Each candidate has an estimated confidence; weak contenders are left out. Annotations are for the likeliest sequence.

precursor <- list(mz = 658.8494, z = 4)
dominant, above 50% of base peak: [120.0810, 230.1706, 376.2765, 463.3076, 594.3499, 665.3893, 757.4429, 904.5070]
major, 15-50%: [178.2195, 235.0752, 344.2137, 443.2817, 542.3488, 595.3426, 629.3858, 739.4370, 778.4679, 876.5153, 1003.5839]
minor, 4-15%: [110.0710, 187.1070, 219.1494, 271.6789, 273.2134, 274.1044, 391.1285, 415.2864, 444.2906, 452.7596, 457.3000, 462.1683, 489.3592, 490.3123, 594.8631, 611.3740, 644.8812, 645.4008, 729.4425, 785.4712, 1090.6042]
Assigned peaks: 120.0810 immonium F, 187.1070 VS internal, 230.1706 intact tag, 235.0752 SM[Oxidation] internal, 274.1044 SAD internal, 344.2137 b1, 376.2765 y1, 415.2864 a2, 443.2817 b2, 463.3076 y2, 542.3488 b3, 594.3499 y3, 611.3740 b4-H2O, 629.3858 b4, 665.3893 y4, 729.4425 a5, 739.4370 b5-H2O, 757.4429 b5, 778.4679 y5, 876.5153 a6, 904.5070 b6, 1003.5839 b7, 1090.6042 b8
Call: [TMT6plex]-NVVSQFVSSM[Oxidation]SASADVLAMSK[TMT6plex]
Conf.: 0.99
Modified residues: a TMT 6/10/11-plex tag on the N-terminus, oxidation on M10 and a TMT 6/10/11-plex tag on K21
Elemental formula: C107[13C]8H192N26[15N]2O37S2
Calculated monoisotopic mass: 2631.3654 Da
Precursor error: +1.2 ppm
Bond coverage: 13 of 20
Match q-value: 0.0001
Source protein: Cytochrome b-c1 complex subunit Rieske, mitochondrial (Uqcrfs1, Q9CR68)
Order not fixed by the main ion series: S9-V16

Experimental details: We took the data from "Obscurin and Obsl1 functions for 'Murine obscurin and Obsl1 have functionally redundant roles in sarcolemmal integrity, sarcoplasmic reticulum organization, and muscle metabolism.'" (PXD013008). Sample origin: Mus musculus. The sample: run type: fraction series; material: soleus muscle. enzyme=trypsin. The mass spectrometer used was LTQ Orbitrap Elite, with HCD as the fragmentation method.